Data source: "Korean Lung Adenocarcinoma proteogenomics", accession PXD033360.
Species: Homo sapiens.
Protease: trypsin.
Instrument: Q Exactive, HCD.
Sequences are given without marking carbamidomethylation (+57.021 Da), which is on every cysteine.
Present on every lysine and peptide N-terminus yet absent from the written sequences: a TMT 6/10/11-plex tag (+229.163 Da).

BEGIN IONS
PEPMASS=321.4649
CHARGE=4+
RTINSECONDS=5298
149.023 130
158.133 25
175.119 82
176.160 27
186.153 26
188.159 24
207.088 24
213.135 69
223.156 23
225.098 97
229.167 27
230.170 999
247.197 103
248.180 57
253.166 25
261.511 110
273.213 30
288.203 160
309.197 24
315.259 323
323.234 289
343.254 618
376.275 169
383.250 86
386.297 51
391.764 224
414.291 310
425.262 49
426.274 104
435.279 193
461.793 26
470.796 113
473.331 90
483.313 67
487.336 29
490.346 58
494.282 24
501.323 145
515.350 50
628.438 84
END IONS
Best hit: LASHLRK - 98%
Modified residues: only the fixed ones | Chemical formula: C52[13C]8H105N15[15N]2O13 | Mass error: +1.4 ppm | Explained intensity: 81% | Bond coverage: 5 of 6 | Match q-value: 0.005 | Protein match: Apolipoprotein E (APOE, P02649) | Residues: 155-161 | Species: Homo sapiens | Neutral mass: 1281.830 Da | Residues whose order the peaks leave open: L5-R6
Fragment annotation:
y1 376.275
y3++ 323.234
y4++ 391.764
y4+++ 261.511
y5++ 435.279
y6++ 470.796
b1 343.254
b2 414.291
b3 501.323
y2-NH3 515.350
y3-NH3 628.438
y4-NH3++ 383.250
y5-H2O++ 426.274
y6-H2O++ 461.793
b3-H2O 483.313
a1 315.259
a2 386.297
a3 473.331
int(SH-H2O) 207.088
int(SH) 225.098
int(SHLR) 494.282
tag ion 230.170